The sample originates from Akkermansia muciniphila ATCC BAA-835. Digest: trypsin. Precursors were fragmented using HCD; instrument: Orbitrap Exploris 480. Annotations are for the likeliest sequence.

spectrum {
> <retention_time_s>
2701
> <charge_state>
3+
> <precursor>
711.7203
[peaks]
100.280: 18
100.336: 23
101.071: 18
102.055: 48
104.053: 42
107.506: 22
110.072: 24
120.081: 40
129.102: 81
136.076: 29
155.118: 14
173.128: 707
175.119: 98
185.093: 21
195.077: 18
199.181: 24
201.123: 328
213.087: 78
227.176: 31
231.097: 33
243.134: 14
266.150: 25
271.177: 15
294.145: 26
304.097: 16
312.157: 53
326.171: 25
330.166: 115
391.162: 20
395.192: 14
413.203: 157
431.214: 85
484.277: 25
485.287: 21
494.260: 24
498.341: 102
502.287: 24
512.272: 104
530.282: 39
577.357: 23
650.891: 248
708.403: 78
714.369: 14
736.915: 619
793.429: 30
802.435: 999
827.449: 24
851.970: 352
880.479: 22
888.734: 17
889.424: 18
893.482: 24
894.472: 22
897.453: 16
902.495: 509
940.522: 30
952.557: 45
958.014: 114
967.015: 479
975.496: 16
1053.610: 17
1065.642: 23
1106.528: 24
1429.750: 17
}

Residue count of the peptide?
The peptide has 19 residues.

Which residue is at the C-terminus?
Arginine (R).

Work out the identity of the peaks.
175.119	y1
498.341	y4
577.357	y10++
650.891	y11++
708.403	y12++
736.915	y13++
802.435	y14++
851.970	y15++
902.495	y16++
967.015	y17++
201.123	b2
330.166	b3
431.214	b4
530.282	b5
271.177	y2-NH3
952.557	y8-NH3
1065.642	y9-NH3
793.429	y14-H2O++
893.482	y16-H2O++
958.014	y17-H2O++
312.157	b3-H2O
413.203	b4-H2O
512.272	b5-H2O
173.128	a2
502.287	a5
199.181	int(II-CO)
213.087	int(ET-H2O)
227.176	int(II)
231.097	int(ET)
243.134	int(LE)
304.097	int(MGD)
391.162	int(GDFA)
102.055	imm. E
104.053	imm. M
120.081	imm. F

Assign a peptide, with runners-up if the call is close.
1) SLETVMGDFAIVSREPIIR, probability 0.99

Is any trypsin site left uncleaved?
1, located after R14.